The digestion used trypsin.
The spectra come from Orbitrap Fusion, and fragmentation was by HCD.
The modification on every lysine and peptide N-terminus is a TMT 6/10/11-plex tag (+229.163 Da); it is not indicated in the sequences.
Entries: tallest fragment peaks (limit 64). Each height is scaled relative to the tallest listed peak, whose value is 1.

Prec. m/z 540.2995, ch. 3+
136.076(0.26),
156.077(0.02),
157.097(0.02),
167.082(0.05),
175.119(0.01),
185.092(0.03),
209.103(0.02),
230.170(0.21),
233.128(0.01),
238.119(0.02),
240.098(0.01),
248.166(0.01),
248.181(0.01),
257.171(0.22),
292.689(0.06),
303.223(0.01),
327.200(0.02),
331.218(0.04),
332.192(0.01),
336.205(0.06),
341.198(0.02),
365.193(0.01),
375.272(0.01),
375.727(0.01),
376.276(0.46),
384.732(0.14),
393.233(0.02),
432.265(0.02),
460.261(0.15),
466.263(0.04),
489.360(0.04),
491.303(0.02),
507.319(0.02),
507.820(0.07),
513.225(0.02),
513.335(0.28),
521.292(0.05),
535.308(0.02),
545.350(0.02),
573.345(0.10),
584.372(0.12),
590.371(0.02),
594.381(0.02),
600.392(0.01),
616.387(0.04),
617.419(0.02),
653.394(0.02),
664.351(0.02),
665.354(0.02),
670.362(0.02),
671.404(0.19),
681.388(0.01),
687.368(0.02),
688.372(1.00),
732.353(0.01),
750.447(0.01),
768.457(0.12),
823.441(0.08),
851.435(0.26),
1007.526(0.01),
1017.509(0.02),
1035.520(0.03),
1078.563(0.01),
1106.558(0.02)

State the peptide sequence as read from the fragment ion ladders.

The precursor ion (m/z 540.2995, charge 3+) has a neutral mass of 1617.877 Da.

y ladder, read from the C-terminal end, beginning with water plus a proton (19.018):
y1 376.276: +357.258 = K(+229.16)
y2 513.335: +137.059 = H
y3 584.372: +71.037 = A
y4 671.404: +87.032 = S
y5 768.457: +97.053 = P
From the last y ion to the intact peptide (MH+): 850.43 = a gap, not read here

Reading from the N-terminal end, the b series starts at a proton (1.007):
b1 331.218: +330.211 = T with the terminal +229.16
b2 460.261: +129.043 = E
b3 573.345: +113.084 = L/I
b4 688.372: +115.027 = D
b5 851.435: +163.063 = Y
b7 1035.520: +184.085 = a gap that fits P + S (order open)
b8 1106.558: +71.038 = A
Remainder from the last b ion to MH+ minus water: 494.32 = a gap that fits H + K(+229.16) (order open)

It matches TELDYPSAHK, which is 1617.877 Da by calculation. Caveat: nothing in these steps tells L from I.

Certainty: firm, 99%
Marked peaks: b4 at 688.372; y1 at 376.276; y2 at 513.335; b5 at 851.435; imm. Y at 136.076; y2 2+ at 257.171; tag ion at 230.170; y4 at 671.404; b2 at 460.261; y5 2+ at 384.732; y5 at 768.457; y3 at 584.372; b3 at 573.345; a5 at 823.441; y4 2+ at 336.205; y3 2+ at 292.689; int PS-H2O at 167.082; y6 2+ at 466.263; b1 at 331.218; b7 at 1035.520; int PS at 185.092; int PS-CO at 157.097; y4-H2O 2+ at 327.200; b7-H2O at 1017.509; a3 at 545.350; a2 at 432.265; y4-H2O at 653.394; int AH at 209.103; b8 at 1106.558; b4-H2O at 670.362; y5-H2O at 750.447; a8 at 1078.563; a1 at 303.223; y5-H2O 2+ at 375.727; a7 at 1007.526